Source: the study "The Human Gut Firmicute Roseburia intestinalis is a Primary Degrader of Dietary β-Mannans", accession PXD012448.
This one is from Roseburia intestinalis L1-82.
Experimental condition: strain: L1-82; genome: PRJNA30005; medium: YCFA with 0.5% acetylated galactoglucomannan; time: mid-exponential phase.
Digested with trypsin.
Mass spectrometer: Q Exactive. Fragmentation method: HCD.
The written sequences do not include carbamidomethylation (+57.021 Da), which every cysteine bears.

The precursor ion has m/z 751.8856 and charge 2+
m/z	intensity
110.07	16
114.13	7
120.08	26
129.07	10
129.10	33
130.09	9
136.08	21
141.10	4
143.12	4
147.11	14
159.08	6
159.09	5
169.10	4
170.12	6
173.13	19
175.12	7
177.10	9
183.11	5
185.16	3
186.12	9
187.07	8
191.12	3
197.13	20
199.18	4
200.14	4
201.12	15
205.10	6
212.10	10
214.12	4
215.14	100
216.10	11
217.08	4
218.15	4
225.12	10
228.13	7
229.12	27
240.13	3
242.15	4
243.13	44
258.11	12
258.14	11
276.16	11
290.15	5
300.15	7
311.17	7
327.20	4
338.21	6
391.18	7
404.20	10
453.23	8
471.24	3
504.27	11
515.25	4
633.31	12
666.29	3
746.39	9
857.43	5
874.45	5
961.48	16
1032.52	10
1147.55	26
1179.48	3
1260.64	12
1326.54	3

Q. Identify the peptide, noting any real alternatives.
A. EIIDASQLELN(deam)EK
ID confidence: near certain, 99%

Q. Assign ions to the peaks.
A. 129.10 is y1-H2O; 130.09 is y1-NH3; 147.11 is y1; 159.08 is int AS; 187.07 is int DA; 201.12 is int ID-CO; 215.14 is a2; 216.10 is int SQ; 225.12 is b2-H2O; 229.12 is int ID; 242.15 is int QL; 243.13 is b2; 258.14 is y2-H2O; 276.16 is y2; 300.15 is int IDA; 338.21 is b3-H2O; 391.18 is y3; 453.23 is b4-H2O; 471.24 is b4; 504.27 is y4; 633.31 is y5; 746.39 is y6; 857.43 is y7-NH3; 874.45 is y7; 961.48 is y8; 1032.52 is y9; 1147.55 is y10; 1260.64 is y11

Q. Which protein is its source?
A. Small ribosomal subunit protein uS5 (rpsE, C7GCY7), residues 4 to 16.

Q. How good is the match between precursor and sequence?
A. From the calculated m/z, 751.8829, an error of +3.6 ppm follows.

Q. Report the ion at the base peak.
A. m/z 215.14 = a2; the first 2 residues (EI), charge 1+, minus CO.

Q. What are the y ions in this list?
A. y1, y2, y3, y4, y5, y6, y7, y8, y9, y10 and y11.